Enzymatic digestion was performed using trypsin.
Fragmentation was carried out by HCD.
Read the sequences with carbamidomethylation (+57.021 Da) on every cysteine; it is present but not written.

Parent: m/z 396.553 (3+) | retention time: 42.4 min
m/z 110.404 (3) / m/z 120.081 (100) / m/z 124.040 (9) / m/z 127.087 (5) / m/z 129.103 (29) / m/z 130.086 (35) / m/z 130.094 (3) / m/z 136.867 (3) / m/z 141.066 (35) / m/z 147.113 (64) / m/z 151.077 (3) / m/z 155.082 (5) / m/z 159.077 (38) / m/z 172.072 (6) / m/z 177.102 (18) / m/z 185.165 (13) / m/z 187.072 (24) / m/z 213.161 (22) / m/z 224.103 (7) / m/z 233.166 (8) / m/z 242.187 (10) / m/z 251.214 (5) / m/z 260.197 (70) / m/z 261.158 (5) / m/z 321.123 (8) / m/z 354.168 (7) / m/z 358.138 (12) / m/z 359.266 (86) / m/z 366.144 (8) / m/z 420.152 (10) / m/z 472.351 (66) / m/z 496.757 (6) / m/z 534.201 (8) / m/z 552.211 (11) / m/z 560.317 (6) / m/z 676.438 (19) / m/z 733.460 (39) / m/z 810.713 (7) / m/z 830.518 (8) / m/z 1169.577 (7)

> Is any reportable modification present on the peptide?
Modifications to report: none.

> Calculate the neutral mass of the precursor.
From (m/z − 1.00728) × 3 we get 1186.637 Da.

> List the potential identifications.
GENGPGGFIVLK, secure

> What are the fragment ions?
F immonium 120.081 | int GP-CO 127.087 | y1-H2O 129.103 | y1-NH3 130.086 | y1 147.113 | int GP 155.082 | a2 159.077 | int NG 172.072 | int IV-CO 185.165 | b2 187.072 | int IV 213.161 | int FI-CO 233.166 | y2-H2O 242.187 | y2 260.197 | int FI 261.158 | b4 358.138 | y3 359.266 | y4 472.351 | b7-NH3 552.211 | y6 676.438 | y7 733.460 | y8 830.518

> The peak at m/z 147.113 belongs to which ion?
The m/z 147.113 peak is y1, meaning the last residue (K), charge 1+.

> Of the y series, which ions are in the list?
y1, y2, y3, y4, y6, y7 and y8.

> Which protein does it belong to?
StAR-related lipid transfer protein 3 (STARD3, Q14849), residues 381 to 392.

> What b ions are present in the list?
b2 and b4.